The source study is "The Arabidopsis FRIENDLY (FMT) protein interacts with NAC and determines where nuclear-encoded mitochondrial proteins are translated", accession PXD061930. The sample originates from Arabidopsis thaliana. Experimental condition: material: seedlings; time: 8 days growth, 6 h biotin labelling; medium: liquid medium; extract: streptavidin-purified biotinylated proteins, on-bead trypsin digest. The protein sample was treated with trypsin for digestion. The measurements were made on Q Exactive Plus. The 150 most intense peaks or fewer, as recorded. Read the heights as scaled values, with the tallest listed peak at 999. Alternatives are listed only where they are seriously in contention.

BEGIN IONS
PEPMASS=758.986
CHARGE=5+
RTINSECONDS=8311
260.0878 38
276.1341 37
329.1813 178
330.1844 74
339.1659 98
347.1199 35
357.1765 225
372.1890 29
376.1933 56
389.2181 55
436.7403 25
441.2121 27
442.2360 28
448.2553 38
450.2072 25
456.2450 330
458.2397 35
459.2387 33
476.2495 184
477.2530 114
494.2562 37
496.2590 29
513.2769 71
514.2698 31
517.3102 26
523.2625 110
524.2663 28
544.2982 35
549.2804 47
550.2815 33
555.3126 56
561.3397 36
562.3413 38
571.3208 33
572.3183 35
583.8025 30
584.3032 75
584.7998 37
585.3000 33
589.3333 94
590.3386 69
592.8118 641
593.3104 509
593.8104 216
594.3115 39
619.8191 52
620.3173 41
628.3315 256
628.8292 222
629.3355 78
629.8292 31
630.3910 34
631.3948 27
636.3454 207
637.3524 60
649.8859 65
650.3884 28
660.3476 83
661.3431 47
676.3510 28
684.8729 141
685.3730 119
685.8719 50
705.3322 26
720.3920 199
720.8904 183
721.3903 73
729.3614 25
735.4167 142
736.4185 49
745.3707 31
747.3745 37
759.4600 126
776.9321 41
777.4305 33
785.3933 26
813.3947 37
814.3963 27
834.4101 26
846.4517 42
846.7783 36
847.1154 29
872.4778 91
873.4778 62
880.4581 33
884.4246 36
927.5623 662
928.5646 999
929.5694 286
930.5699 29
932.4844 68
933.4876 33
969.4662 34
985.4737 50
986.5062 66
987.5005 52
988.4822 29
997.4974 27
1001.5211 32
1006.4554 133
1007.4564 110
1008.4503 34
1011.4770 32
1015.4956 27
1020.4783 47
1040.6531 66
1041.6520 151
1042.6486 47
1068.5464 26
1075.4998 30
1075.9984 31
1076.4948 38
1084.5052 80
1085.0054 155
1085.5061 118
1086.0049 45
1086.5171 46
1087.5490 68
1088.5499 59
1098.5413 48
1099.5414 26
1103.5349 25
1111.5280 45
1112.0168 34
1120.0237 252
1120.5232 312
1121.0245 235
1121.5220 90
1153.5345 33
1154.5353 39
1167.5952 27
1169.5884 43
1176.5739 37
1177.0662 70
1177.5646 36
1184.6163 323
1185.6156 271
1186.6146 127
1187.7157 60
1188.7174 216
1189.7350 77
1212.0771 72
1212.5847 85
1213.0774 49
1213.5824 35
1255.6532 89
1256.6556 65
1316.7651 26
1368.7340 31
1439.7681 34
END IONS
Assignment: AKGNAAFSSGDFTTAINHFTEAIALAPTNHVLFSNR
Confidence: 99%
Mods: none | Calculated mass: 3789.8863 Da | Explained intensity: 57% | Cleavages seen: 22 of 35 | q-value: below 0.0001 | Residues the ladder does not order: A1-A5, G10-D11, T14-F19, T20-E21, S34-R36
Fragment annotation: 376.1933 = y3 | 523.2625 = y4 | 636.3454 = y5 | 735.4167 = y6 | 872.4778 = y7 | 436.7403 = y7^2 | 986.5062 = y8 | 1087.5490 = y9 | 1184.6163 = y10 | 592.8118 = y10^2 | 1255.6532 = y11 | 628.3315 = y11^2 | 1368.7340 = y12 | 684.8729 = y12^2 | 1439.7681 = y13 | 720.3920 = y13^2 | 776.9321 = y14^2 | 846.4517 = y23^3 | 1015.4956 = y28^3 | 442.2360 = b5 | 513.2769 = b6 | 660.3476 = b7 | 747.3745 = b8 | 834.4101 = b9 | 1006.4554 = b11 | 1153.5345 = b12 | 969.4662 = b19^2 | 1084.5052 = b21^2 | 1120.0237 = b22^2 | 1176.5739 = b23^2 | 1212.0771 = b24^2 | 1167.5952 = y10-17 | 583.8025 = y10-18^2 | 584.3032 = y10-17^2 | 619.8191 = y11-17^2 | 676.3510 = y12-17^2 | 496.2590 = b6-17 | 729.3614 = b8-18 | 1011.4770 = b20-17^2 | 1075.4998 = b21-18^2 | 1111.5280 = b22-17^2 | 260.0878 = int. SGD | 347.1199 = int. SSGD | 450.2072 = int. PTNH | 549.2804 = int. PTNHV | 524.2663 = y4 iso1 | 550.2815 = int. PTNHV iso1 | 584.7998 = y10-17^2 iso1 | 585.3000 = y10-17^2 iso2 | 593.3104 = y10^2 iso1 | 593.8104 = y10^2 iso2 | 594.3115 = y10^2 iso3 | 620.3173 = y11-17^2 iso1 | 628.8292 = y11^2 iso1 | 629.3355 = y11^2 iso2 | 637.3524 = y5 iso1 | 685.3730 = y12^2 iso1 | 685.8719 = y12^2 iso2 | 720.8904 = y13^2 iso1 | 721.3903 = y13^2 iso2 | 736.4185 = y6 iso1 | 777.4305 = y14^2 iso1 | 873.4778 = y7 iso1 | 1007.4564 = b11 iso1 | 1075.9984 = b21-18^2 iso1 | 1076.4948 = b21-18^2 iso2 | 1085.0054 = b21^2 iso1 | 1085.5061 = b21^2 iso2 | 1086.0049 = b21^2 iso3 | 1088.5499 = y9 iso1 | 1120.5232 = b22^2 iso1 | 1121.0245 = b22^2 iso2 | 1121.5220 = b22^2 iso3 | 1154.5353 = b12 iso1 | 1177.0662 = b23^2 iso1 | 1177.5646 = b23^2 iso2 | 1185.6156 = y10 iso1 | 1186.6146 = y10 iso2 | 1212.5847 = b24^2 iso1 | 1213.0774 = b24^2 iso2 | 1213.5824 = b24^2 iso3 | 1256.6556 = y11 iso1
Looks chimeric with: SLQFLPSIISAALR (2+), giving 329.1813 = b3 | 476.2495 = b4 | 517.3102 = y5 | 589.3333 = b5 | 630.3910 = y6 | 927.5623 = y9 | 1187.7157 = y11